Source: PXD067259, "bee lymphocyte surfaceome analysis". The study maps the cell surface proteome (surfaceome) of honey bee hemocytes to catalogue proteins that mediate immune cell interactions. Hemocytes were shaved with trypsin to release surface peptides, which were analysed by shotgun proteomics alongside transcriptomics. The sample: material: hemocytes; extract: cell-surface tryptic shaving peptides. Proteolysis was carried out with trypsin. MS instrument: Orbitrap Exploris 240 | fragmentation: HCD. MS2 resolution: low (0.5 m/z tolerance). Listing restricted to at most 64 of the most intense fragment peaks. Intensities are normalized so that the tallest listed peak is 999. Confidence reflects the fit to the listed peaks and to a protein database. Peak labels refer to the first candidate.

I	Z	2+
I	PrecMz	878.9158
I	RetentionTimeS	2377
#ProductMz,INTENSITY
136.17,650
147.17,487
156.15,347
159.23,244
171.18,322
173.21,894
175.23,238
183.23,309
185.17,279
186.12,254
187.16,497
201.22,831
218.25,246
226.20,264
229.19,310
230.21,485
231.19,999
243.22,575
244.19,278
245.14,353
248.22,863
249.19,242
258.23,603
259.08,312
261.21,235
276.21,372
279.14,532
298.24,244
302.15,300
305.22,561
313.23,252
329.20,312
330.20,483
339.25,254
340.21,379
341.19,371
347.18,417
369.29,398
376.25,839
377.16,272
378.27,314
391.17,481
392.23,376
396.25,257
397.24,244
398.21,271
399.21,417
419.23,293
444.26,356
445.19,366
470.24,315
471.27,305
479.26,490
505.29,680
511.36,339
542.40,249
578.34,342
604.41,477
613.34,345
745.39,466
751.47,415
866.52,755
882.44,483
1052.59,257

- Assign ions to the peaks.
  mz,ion
248.22,a2
376.25,y4
505.29,y5
305.22,y3
147.17,y1
330.20,b3-NH3
882.44,y8
604.41,y6
347.18,b3
751.47,y7
276.21,b2
445.19,b4-NH3
444.26,b4-H2O
329.20,b3-H2O
377.16,y4 M+1
1052.59,y10
218.25,y2

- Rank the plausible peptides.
  QFADENGLMFVEASAK (99%)

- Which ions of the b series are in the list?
  b2 and b3.

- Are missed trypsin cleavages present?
  None were missed.

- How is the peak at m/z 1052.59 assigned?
  m/z 1052.59 is identified as y10, representing the last 10 residues (GLMFVEASAK), charge 1+.

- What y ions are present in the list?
  y1, y2, y3, y4, y5, y6, y7, y8 and y10.